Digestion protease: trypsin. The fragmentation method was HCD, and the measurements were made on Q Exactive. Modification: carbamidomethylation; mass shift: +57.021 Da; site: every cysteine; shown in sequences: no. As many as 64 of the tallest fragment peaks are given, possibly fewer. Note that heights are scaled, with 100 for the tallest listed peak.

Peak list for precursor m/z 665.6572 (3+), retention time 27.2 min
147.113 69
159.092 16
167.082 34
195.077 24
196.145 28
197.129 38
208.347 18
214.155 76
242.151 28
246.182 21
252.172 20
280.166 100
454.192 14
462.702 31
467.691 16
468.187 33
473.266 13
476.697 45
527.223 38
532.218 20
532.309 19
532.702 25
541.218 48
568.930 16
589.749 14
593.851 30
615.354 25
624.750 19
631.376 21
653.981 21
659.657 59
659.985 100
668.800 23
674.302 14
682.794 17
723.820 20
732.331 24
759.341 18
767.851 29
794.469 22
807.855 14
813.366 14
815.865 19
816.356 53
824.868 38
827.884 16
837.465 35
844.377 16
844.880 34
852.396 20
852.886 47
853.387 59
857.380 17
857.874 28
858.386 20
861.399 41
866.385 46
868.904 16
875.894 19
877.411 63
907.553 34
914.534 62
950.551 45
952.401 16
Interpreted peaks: y1 +K = 147.113, y2 +V = 246.182, y5 +ANT = 532.309, y6 +V = 631.376, y9 +PSV = 914.534, y15++ = 827.884, y16++ +V = 877.411, b2 +QI = 242.151, y16-NH3++ = 868.904, a2 = 214.155, p-H2O+++ = 659.657, p-NH3+++ = 659.985
Sequence: QIVLNCGEEPSVVANTVK plus a calcium ion in place of two protons (+37.947 Da), site not determined
Probability: 40%
Alternative assignments: other - 60%